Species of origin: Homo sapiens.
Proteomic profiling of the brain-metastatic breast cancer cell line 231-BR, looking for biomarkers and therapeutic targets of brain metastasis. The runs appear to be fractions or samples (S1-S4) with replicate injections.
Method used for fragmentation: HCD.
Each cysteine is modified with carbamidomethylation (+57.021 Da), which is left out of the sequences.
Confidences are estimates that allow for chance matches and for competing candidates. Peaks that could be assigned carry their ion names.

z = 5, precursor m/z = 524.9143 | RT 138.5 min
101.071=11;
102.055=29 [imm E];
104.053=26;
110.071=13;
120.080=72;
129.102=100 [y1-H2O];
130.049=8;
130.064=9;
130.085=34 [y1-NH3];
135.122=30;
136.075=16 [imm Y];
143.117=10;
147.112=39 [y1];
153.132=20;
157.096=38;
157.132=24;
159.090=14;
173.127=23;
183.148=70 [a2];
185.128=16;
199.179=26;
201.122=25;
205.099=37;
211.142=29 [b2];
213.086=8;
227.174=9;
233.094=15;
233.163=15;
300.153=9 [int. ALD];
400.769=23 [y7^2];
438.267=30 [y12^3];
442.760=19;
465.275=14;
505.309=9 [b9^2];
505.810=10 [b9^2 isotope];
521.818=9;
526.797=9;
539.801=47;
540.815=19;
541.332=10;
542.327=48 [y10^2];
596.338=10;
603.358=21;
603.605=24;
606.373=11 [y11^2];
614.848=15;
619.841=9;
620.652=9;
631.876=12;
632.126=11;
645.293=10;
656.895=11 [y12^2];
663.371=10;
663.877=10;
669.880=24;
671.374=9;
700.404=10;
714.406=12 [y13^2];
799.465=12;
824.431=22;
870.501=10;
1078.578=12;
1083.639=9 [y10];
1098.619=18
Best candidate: PILYRPVAVALDTKGPEIRTGLIK - 0.90
Monoisotopic mass: 2619.5476 Da
Error: -4.8 ppm
Share of listed intensity explained: 37%
Organism: Homo sapiens
Order not shown by the fragments: P1-I2, L3-V9, A10-L11, G15-E17, I18-I23